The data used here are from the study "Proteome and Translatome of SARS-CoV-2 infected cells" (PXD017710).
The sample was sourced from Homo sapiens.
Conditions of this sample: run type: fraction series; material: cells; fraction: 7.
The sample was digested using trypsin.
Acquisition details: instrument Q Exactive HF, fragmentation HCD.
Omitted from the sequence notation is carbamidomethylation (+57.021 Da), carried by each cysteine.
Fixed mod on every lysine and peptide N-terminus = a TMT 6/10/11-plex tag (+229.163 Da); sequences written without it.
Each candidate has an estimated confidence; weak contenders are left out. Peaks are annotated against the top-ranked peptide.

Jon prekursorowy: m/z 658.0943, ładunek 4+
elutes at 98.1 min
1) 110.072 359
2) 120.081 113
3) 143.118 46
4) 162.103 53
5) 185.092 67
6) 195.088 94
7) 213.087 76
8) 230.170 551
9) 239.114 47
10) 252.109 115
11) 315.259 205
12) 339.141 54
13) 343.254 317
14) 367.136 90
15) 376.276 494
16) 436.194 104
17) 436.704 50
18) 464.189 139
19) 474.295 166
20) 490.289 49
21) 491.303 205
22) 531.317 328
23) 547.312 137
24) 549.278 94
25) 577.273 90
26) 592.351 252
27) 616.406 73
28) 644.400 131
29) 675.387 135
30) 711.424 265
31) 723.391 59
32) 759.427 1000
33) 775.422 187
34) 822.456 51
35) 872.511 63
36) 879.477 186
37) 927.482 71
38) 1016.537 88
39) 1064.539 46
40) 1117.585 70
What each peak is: immonium H (110.07) | immonium F (120.08) | int. PD-CO (185.09) | int. HG (195.09) | int. PD (213.09) | tag ion (230.17) | int. TH (239.11) | a1+ (315.26) | b1+ (343.25) | y1+ (376.28) | b2+ (474.30) | y2+ (491.30) | b3+ (531.32) | y3+ (592.35) | a4+ (616.41) | b4+ (644.40) | y4+ (723.39) | b5+ (759.43) | b6+ (872.51) | y6+ (927.48) | y7+ (1064.54)
Top candidate: IMGLDLPDGGH[+15.9949]LTHGFMTDK
Match confidence: very low, 35%
Runners-up: IMGLDLP[+15.9949]DGGHLTHGFMTDK, very low, 25%; IMGLDLPDGGHLTHGFM[+15.9949]TDK, very low, 20%; IMGLDLPDGGHLTH[+15.9949]GFMTDK, very low, 10%
Protein: Serine hydroxymethyltransferase, cytosolic (SHMT1, P34896)
Taxon: Homo sapiens
Measured neutral mass: 2628.348 Da